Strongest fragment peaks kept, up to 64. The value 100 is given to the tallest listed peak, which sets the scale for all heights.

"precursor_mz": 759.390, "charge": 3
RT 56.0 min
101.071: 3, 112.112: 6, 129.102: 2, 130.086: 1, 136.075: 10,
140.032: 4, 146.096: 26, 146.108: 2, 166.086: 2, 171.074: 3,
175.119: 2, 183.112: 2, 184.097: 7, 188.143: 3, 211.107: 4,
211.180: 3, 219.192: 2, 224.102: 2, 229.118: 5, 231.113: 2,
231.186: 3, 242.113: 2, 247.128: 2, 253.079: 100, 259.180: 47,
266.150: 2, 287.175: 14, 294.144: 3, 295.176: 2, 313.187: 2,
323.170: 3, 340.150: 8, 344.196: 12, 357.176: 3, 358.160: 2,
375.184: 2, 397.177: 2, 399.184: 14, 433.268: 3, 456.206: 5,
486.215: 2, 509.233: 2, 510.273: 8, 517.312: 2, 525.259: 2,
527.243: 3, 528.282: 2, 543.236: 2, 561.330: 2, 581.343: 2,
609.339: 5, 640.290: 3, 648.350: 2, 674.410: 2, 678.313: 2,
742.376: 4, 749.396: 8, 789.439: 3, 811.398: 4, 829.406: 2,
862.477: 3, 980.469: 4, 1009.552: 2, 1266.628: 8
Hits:
1) (itraq8)-QQLDSFDEFITMTIQR (confidence 90%)
Modified residues: an iTRAQ 8-plex tag on the N-terminus
Calculated mass: 2275.1461 Da
Matched intensity: 8%
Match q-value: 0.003
Source protein: DNA-directed RNA polymerase subunit beta (C7M84_004176, A0A3R7QFJ0)
Position in protein: 46-61
Neutral mass: 2275.148 Da
Fragment annotation: 749.40 y6+ | 101.07 Q immonium | 433.27 b1+ | 789.44 b4+ | 862.48 y7+ | 561.33 b2+ | 517.31 y4+ | 1009.55 y8+ | 175.12 y1+ | 648.35 y5+ | 674.41 b3+

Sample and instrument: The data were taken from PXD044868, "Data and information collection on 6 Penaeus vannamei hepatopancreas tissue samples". The origin of the sample is Penaeus vannamei. Sample details: material: hepatopancreas; treatment: white spot syndrome virus infection; time: 12 h post infection. Digestion protease: trypsin. The peptides were measured on Q Exactive HF.